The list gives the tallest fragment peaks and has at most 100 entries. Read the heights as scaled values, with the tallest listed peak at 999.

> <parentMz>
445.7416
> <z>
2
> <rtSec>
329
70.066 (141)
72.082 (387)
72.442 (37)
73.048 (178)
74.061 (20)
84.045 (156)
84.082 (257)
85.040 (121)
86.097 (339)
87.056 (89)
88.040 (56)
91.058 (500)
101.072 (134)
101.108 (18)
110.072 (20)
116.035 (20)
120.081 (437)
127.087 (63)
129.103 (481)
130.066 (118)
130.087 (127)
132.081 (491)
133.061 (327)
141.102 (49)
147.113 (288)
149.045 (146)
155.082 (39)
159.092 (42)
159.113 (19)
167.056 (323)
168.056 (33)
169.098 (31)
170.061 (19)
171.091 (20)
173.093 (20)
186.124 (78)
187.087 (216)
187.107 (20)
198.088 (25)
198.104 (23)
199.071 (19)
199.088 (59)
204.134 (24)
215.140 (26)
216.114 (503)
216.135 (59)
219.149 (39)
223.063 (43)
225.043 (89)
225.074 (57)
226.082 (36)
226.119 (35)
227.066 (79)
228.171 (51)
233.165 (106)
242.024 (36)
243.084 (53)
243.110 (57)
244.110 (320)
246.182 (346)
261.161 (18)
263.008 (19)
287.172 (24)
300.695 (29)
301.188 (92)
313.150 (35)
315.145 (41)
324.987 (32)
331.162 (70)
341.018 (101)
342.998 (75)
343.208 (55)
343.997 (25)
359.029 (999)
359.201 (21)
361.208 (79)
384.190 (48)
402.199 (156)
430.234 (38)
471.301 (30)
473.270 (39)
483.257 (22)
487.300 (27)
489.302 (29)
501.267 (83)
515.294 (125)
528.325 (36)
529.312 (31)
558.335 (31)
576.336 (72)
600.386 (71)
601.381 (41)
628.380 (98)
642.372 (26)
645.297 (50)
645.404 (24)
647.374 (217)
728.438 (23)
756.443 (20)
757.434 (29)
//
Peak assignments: 147.113 -> y1 +K | 246.182 -> y2 +V | 361.208 -> y3 +D | 489.302 -> y4 +K | 576.336 -> y5 +S | 647.374 -> y6 +A | 244.110 -> b2 +GW | 315.145 -> b3 +A | 645.297 -> b6 +SKD | 129.103 -> y1-H2O | 130.087 -> y1-NH3 | 228.171 -> y2-H2O | 216.114 -> a2 | 287.172 -> int. ASK | 313.150 -> int. SKD-H2O | 331.162 -> int. SKD | 402.199 -> int. ASKD | 72.082 -> imm V | 84.082 -> imm K-NH3 | 88.040 -> imm D | 101.108 -> imm K | 159.092 -> imm W
Best candidate: GWASKDVK
Confidence: 0.99
Lower-ranked matches: none close
Modified residues: none; Molecular formula: C40H63N11O12; Monoisotopic mass: 889.4658 Da; Mass error: +3.2 ppm; Intensity explained: 33%; Backbone bonds with an ion: 6 of 7; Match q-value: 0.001; Taxon: Nitrospira moscoviensis

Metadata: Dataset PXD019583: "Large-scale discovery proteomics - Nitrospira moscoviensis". This one is from Nitrospira moscoviensis. The sample: strain: M-1; genome: NZ_CP011801.1; material: cells; medium: NOB mineral salts medium with nitrite; setting: membrane bioreactor, steady state; extract: membrane protein fraction (DDM solubilised). Protease used: trypsin. MS/MS acquired on Q Exactive.